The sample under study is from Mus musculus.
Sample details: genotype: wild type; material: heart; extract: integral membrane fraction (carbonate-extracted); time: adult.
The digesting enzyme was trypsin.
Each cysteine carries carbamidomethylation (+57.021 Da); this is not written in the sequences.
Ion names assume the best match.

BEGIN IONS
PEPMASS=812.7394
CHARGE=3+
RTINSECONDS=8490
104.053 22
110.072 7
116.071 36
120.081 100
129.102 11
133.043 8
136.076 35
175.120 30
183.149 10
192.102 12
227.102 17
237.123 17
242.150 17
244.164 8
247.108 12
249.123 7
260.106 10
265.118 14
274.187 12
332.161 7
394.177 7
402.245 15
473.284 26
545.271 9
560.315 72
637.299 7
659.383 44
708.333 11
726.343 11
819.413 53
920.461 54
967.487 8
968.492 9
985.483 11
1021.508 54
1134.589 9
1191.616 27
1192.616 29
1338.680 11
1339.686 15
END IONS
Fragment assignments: 175.120 = y1 +R; 274.187 = y2 +V; 402.245 = y3 +Q; 473.284 = y4 +A; 560.315 = y5 +S; 659.383 = y6 +V; 819.413 = y7 +C; 920.461 = y8 +T; 1021.508 = y9 +T; 1134.589 = y10 +L; 1191.616 = y11 +G; 1338.680 = y12 +F; 265.118 = b2 +YT; 726.343 = b7; 967.487 = b10 +IGA; 247.108 = b2-H2O; 394.177 = b3-H2O; 637.299 = b6-H2O; 708.333 = b7-H2O; 237.123 = a2; 242.150 = internal AIG; 249.123 = internal TF; 260.106 = internal CV; 104.053 = immonium M; 120.081 = immonium F; 133.043 = immonium C(cam); 136.076 = immonium Y; 968.492 = b10 isotope; 1192.616 = y11 isotope; 1339.686 = y12 isotope
Ranking:
1) YTFTAAAIGAMFGLTTCVSAQVR [99%]
Chemical formula: C108H170N28O32S2
Calculated mass: 2435.1977 Da
Mass error: -0.6 ppm
Backbone bonds with an ion: 15 of 22
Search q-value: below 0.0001
Organism: Mus musculus
Precursor neutral mass: 2435.196 Da